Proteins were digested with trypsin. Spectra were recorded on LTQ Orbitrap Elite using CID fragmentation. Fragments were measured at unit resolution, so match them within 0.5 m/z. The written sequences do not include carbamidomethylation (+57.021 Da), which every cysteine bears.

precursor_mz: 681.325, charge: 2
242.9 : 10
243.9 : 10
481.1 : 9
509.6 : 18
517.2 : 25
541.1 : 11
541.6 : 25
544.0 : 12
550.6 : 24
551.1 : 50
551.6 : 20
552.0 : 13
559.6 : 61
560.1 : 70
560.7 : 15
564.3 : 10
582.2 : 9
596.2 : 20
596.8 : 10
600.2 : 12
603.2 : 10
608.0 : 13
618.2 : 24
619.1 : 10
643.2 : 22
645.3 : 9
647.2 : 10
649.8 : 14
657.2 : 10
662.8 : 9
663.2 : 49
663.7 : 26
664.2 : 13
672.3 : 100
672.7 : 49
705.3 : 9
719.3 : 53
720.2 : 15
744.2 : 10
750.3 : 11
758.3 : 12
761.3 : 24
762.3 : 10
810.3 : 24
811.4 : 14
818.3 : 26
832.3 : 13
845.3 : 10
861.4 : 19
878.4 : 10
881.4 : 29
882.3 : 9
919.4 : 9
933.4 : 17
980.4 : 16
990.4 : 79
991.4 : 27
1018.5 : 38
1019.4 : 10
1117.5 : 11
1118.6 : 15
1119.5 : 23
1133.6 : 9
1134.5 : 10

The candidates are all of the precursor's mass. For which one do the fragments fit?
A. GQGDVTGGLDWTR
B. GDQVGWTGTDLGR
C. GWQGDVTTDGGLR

GWQGDVTTDGGLR, choice C. Matches (b and y ions) = 4 for A, 4 for B and 13 for C.

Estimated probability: 99%
Identified fragments: y5+ = 517.2, y6+ +T = 618.2, y7+ +T = 719.3, y8+ +V = 818.3, y9+ +D = 933.4, y10+ +G = 990.4, y11++ +Q = 560.1, b2+ +GW = 243.9, b6+ = 643.2, b7+ +T = 744.2, b8+ +T = 845.3, y6-H2O+ = 600.2, prec-H2O++ = 672.3, y6+ isotope = 619.1, y7+ isotope = 720.2, y10+ isotope = 991.4